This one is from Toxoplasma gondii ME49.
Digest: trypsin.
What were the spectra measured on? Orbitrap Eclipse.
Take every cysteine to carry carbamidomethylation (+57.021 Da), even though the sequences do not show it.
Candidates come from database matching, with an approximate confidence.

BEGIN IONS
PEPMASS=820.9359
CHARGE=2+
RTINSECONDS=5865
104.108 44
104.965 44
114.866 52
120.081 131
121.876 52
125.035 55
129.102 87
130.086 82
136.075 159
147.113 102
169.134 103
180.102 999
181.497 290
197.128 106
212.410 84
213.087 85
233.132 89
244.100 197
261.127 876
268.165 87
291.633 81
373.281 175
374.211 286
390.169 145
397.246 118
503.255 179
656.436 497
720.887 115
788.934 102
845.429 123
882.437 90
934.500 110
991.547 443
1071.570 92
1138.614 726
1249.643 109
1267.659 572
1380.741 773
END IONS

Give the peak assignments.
[(147.113, "y1"), (373.281, "y3"), (656.436, "y6"), (991.547, "y9"), (1138.614, "y10"), (1267.659, "y11"), (1380.741, "y12"), (261.127, "b2"), (374.211, "b3"), (503.255, "b4"), (129.102, "y1-H2O"), (130.086, "y1-NH3"), (1249.643, "y11-H2O"), (197.128, "b2-CH4SO"), (233.132, "a2"), (788.934, "parent-CH4SO²⁺"), (390.169, "internal M(ox)IE"), (397.246, "internal PSVL"), (120.081, "F immonium"), (136.075, "Y immonium")]

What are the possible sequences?
LM(ox)IEFGDYPSVLIK
Posterior probability: 99%
Runners-up: none in contention

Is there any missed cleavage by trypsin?
The peptide contains none.

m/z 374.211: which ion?
m/z 374.211, ion b3, the first 3 residues (LMI), charge 1+.

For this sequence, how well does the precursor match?
By calculation the m/z is 820.9338, which means an error of +2.5 ppm.